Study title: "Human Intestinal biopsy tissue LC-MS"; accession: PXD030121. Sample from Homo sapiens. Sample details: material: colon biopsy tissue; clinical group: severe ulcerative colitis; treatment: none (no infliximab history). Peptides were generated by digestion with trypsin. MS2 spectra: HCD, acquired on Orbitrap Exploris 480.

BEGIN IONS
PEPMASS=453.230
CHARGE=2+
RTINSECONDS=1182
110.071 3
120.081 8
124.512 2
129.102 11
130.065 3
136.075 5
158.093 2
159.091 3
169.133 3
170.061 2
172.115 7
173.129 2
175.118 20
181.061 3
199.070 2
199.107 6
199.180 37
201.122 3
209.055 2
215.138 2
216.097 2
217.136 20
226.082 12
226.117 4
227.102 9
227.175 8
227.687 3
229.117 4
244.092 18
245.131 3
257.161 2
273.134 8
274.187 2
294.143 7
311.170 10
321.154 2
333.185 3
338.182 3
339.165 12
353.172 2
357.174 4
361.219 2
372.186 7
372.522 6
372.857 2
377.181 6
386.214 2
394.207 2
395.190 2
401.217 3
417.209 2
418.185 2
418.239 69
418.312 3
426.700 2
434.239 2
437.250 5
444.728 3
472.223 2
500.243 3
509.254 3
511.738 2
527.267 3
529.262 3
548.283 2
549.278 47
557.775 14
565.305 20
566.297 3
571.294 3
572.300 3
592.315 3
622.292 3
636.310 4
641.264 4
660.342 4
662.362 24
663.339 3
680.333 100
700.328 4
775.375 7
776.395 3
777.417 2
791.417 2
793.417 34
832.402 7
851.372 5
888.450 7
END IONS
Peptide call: ENLMGSVR - high
Mods: none | Chemical formula: C36H64N12O13S | Monoisotopic mass: 904.4437 Da | Backbone bonds with an ion: 6 of 7 | Species: Homo sapiens | Neutral mass: 904.445 Da
Assignments:
m/z 158.093: y1-17
m/z 175.118: y1
m/z 216.097: a2
m/z 226.082: b2-18
m/z 244.092: b2
m/z 257.161: y2-17
m/z 274.187: y2
m/z 339.165: b3-18
m/z 357.174: b3
m/z 361.219: y3
m/z 401.217: y4-17
m/z 418.239: y4
m/z 549.278: y5
m/z 662.362: y6